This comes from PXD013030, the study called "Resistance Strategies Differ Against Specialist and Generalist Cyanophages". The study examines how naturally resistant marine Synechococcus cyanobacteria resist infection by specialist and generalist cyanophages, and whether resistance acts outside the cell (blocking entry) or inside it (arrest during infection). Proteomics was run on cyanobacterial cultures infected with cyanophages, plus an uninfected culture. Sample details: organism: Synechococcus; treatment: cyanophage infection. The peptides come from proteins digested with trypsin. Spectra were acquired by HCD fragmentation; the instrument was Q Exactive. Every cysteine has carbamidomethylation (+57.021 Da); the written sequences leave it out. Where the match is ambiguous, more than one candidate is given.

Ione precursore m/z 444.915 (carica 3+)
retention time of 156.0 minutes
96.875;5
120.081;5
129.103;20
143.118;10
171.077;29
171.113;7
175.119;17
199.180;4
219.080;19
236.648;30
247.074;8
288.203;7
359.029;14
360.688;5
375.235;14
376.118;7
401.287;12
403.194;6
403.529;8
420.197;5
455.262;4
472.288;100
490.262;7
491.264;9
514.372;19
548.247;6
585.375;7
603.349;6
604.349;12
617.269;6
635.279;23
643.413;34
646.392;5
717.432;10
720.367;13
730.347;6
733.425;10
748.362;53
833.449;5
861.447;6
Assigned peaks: y1 175.12 | y2 288.20 | y3 375.24 | y4 472.29 | y4²⁺ 236.65 | y5 585.38 | b4 548.25 | b5 635.28 | b6 748.36 | b7 861.45 | y4-NH3 455.26 | b5-H2O 617.27 | b6-H2O 730.35 | a6 720.37 | a7 833.45 | imm(F) 120.08
Best candidate: ERFDSLLPSIR
Probability correct: 0.99
Could also be: none
Bonds covered: 7 of 10 | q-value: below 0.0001 | Precursor neutral mass: 1331.723 Da | Order taken from the database: E1-D4